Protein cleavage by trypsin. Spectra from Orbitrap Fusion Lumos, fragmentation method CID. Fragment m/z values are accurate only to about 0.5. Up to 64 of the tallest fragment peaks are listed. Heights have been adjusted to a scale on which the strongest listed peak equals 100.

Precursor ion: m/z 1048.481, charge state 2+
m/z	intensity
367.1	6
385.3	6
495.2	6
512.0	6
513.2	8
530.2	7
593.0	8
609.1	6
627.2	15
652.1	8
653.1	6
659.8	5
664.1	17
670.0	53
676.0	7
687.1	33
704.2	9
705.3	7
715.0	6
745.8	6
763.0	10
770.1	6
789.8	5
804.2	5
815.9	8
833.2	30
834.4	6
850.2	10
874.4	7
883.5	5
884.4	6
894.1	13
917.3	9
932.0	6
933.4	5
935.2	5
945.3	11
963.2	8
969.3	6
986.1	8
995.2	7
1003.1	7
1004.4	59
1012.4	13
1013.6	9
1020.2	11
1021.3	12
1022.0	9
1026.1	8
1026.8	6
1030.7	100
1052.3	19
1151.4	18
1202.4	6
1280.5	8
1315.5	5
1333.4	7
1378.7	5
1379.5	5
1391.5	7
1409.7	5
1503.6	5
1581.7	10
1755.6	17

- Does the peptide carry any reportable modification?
  None to report.

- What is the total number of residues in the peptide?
  The peptide has 21 residues.

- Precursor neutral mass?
  Take the m/z, subtract 1.00728, multiply what remains by 2, and you get 2094.947 Da.

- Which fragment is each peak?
  593.0 y5, 664.1 y6, 894.1 y8, 995.2 y9, 1052.3 y10, 1151.4 y11, 1280.5 y12, 1581.7 y15, 1755.6 y17, 963.2 y19^2+, 687.1 b8, 945.3 b10, 1202.4 b13, 1333.4 b14, 1503.6 b16, 1391.5 y13-18, 1315.5 b14-18, 917.3 a10, 763.0 y7 or y14^2+

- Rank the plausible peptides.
  VAAVSSGDEEVGTMVADAMEK
Estimated probability: 99%
Not ruled out: -

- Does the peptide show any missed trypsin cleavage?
  Zero missed sites.